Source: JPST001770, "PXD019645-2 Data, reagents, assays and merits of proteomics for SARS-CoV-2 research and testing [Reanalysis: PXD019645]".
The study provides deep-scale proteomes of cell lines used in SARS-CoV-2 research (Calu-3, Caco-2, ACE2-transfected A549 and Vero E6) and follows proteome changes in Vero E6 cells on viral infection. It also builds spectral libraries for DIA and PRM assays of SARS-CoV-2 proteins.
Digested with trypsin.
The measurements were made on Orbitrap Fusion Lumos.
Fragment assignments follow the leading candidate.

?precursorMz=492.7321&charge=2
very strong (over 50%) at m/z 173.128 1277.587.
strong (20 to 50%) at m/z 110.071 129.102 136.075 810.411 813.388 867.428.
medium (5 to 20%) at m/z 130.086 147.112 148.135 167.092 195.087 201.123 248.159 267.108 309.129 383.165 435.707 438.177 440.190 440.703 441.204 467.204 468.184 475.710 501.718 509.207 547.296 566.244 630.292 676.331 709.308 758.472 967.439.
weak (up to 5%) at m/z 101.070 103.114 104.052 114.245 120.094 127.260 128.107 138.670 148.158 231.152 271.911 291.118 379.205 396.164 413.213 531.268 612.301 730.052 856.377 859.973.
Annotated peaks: 104.052 imm M, 110.071 imm H, 129.102 y1-H2O, 130.086 y1-NH3, 147.112 y1, 248.159 y2, 291.118 b3-H2O, 309.129 b3, 379.205 y3, 435.707 y8++, 438.177 b4, 509.207 b5, 547.296 y5, 676.331 y6, 813.388 y7
Top candidate: NGHEAPMTK
Reliability: 99%
Modified residues: none
Monoisotopic mass: 983.4495 Da
Bond coverage: 8 of 8
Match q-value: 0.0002
Order not shown by the fragments: none